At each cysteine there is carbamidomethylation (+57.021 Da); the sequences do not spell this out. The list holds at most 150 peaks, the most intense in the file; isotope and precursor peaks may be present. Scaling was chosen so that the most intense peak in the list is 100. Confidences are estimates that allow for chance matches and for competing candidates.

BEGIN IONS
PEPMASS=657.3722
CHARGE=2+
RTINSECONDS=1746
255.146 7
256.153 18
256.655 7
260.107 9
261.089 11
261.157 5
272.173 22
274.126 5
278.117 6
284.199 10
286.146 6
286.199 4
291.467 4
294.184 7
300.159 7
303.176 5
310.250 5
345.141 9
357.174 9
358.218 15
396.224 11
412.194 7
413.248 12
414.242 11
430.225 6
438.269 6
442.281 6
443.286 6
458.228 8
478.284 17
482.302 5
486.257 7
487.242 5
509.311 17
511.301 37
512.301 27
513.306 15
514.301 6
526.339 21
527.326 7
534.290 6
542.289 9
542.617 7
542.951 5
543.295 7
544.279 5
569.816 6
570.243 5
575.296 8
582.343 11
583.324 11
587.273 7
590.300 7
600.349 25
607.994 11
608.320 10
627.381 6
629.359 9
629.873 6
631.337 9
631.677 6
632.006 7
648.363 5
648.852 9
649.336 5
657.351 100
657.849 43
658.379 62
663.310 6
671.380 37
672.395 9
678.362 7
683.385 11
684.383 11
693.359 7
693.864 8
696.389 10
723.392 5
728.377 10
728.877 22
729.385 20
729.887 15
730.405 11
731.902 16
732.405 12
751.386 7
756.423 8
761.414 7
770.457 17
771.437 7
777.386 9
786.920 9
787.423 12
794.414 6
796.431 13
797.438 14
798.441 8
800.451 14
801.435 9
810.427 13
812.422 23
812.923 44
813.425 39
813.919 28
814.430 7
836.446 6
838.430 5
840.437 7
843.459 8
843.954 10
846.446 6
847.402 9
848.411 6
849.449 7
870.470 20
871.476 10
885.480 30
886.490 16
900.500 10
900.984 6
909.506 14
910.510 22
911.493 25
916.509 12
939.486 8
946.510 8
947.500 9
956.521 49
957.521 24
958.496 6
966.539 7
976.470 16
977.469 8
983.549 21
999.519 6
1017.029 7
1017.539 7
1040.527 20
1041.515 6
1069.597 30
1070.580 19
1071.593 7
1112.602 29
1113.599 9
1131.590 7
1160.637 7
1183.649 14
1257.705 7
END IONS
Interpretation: MLIADVASAGIPR
Conf.: 85%
Not ruled out: other (15%)
Chemical formula: C57H100N16O17S
Precursor error: +9.5 ppm
Share of listed intensity explained: 18%
Peak labels: 255.15 y2-NH3+, 272.17 y2+, 300.16 internal IAD, 358.22 b3+, 442.28 y4+, 544.28 b5+, 582.34 y6-H2O+, 583.32 y6-NH3+, 600.35 y6+, 648.36 parent-H2O++, 648.85 parent-NH3++, 671.38 y7+, 770.46 y8+, 885.48 y9+, 886.49 y9+ 13C, 939.49 y10-NH3+, 956.52 y10+, 957.52 y10+ 13C, 1069.60 y11+

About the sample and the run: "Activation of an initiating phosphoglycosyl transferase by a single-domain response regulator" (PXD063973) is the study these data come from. Sample organism: Myxococcus xanthus DK 1622. Sample conditions: strain: DK1622 background; material: cells. Peptides were generated by digestion with trypsin. Precursors were fragmented using HCD; instrument: Orbitrap Exploris 480.